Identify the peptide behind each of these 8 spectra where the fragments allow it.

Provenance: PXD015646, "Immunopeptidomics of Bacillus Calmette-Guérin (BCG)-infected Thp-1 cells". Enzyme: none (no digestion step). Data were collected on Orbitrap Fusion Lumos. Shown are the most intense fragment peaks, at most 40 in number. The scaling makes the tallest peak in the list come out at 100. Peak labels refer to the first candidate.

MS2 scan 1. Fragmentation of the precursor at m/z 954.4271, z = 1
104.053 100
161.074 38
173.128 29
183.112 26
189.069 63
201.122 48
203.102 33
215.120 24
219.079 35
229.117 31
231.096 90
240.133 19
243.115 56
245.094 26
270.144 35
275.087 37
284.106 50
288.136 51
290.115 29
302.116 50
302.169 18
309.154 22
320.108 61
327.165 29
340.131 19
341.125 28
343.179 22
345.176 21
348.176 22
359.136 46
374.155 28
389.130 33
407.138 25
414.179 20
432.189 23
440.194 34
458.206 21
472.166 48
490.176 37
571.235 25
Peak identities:
ion	m/z
y3+	348.176
b2+	189.069
b3+	320.108
b4+	407.138
y2-H2O+	229.117
b4-H2O+	389.130
b5-H2O+	490.176
a2+	161.074
internal TVT	302.169
M immonium	104.053
Sequence: GMMSTVTEV (fairly confident)
Theoretical neutral mass: 953.4198 Da

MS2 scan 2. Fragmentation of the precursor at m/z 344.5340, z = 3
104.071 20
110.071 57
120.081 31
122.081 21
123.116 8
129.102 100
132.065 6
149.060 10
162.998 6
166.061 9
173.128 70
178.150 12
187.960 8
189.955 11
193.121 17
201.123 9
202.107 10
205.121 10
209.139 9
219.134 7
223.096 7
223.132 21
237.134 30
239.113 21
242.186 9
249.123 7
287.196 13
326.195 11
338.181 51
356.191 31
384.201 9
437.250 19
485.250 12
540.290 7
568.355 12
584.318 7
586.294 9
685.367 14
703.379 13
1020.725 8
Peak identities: no assignments
Sequence: unidentified

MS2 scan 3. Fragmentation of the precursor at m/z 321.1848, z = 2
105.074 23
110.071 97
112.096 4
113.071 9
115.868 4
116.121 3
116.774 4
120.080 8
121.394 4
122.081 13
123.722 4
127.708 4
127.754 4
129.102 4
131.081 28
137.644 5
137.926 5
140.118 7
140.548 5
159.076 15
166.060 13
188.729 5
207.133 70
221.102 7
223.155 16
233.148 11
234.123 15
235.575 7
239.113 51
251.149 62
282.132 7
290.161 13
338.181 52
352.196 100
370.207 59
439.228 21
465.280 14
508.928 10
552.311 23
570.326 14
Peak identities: no assignments
Sequence: no reliable match

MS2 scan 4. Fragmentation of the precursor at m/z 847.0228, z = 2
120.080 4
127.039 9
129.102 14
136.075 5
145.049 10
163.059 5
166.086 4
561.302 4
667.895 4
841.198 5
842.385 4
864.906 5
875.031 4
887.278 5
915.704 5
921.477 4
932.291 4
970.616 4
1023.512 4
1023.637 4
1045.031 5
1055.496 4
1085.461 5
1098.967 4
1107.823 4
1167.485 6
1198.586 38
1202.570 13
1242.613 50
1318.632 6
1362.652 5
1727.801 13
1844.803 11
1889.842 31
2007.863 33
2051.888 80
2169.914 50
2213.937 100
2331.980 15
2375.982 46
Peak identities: no assignments
Sequence: no peptide assigned

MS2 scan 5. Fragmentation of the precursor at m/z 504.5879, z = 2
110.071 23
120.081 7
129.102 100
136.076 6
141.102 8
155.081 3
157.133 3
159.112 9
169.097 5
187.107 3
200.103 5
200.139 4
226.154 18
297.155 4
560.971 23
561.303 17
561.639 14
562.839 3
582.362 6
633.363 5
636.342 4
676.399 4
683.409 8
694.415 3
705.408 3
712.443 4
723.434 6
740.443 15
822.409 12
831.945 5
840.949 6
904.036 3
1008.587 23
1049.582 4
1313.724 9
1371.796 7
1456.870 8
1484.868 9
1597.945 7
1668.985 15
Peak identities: no assignments
Sequence: unknown

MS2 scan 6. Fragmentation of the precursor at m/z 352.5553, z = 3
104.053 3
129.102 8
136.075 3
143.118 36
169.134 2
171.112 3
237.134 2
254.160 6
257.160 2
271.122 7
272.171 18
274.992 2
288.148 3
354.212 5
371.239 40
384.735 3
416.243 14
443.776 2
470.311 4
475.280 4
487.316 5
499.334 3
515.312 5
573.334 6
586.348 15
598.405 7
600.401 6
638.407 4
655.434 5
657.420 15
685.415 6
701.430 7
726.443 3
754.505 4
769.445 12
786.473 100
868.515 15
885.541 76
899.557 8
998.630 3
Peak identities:
ion	m/z
y3+	371.239
y4+	470.311
y5+	598.405
y6+	754.505
y7+	885.541
y8+	998.630
b2+	171.112
b5+	586.348
b6+	685.415
y2-NH3+	257.160
y3-NH3+	354.212
y7-NH3+	868.515
a2+	143.118
a6+	657.420
internal PR	254.160
internal MR	288.148
internal MRK	416.243
internal MRKV	515.312
M immonium	104.053
Sequence: GLMRKVPRV (fairly confident)
Theoretical neutral mass: 1054.6434 Da

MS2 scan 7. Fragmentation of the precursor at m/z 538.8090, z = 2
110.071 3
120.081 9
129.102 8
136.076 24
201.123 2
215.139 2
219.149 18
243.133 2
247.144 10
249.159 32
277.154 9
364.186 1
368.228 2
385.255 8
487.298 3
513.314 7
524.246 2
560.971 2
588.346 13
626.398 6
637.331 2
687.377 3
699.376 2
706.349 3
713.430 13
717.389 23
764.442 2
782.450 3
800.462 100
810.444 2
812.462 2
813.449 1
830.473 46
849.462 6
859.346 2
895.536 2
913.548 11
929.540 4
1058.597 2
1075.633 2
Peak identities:
ion	m/z
y3+	385.255
y4+	513.314
y5+	626.398
y6+	713.430
y7+	800.462
y8+	913.548
b2+	277.154
b3+	364.186
y3-NH3+	368.228
y7-H2O+	782.450
y8-H2O+	895.536
a2+	249.159
internal LS	201.123
Y immonium	136.076
Sequence: YLSSLQPRL (confident)
Theoretical neutral mass: 1075.6026 Da

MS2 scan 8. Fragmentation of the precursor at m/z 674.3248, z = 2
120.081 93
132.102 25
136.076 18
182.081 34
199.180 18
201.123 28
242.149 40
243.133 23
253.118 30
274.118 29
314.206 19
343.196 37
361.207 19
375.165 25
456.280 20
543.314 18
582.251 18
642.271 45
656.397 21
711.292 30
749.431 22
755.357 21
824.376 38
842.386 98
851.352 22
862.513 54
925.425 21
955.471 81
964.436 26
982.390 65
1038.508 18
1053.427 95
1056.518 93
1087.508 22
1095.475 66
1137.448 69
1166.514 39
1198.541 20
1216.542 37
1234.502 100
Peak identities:
ion	m/z
y1+	132.102
y5+	642.271
y6+	755.357
y7+	842.386
y8+	955.471
y9+	1056.518
b10+	1087.508
b11+	1216.542
y2-H2O+	243.133
y7-H2O+	824.376
y9-H2O+	1038.508
b3-H2O+	274.118
b4-H2O+	375.165
b11-H2O+	1198.541
internal LS	201.123
internal LSL	314.206
F immonium	120.081
Sequence: GSFTLSLHEDEL (confident)
Theoretical neutral mass: 1346.6354 Da